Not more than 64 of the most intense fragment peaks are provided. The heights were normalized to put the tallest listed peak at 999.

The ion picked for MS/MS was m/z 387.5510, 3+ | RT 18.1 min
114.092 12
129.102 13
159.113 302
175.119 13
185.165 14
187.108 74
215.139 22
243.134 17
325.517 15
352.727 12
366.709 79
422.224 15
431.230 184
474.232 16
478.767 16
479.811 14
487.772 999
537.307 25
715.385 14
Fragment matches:
m/z 159.113: a2
m/z 175.119: y1
m/z 187.108: b2
m/z 215.139: internal IE-CO
m/z 243.134: internal IE
m/z 325.517: y8+++
m/z 366.709: y6++
m/z 422.224: y7-H2O++
m/z 431.230: y7++
m/z 478.767: y8-H2O++
m/z 487.772: y8++
m/z 537.307: y9++
m/z 715.385: y6-NH3
Call: SVIESNRISR
Probability: 99%
Also possible: none
Mods: none
Calculated mass: 1159.6309 Da
Precursor mass error: +0.2 ppm
Matched intensity: 96%
Bonds covered: 5 of 9
Measured neutral mass: 1159.631 Da
Order not shown by the fragments: S5-S9

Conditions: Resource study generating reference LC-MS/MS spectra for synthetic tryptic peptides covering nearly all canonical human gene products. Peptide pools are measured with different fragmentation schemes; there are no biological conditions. The sample: run type: standard. How were the ions fragmented? By HCD. Origin: chemical peptide synthesis.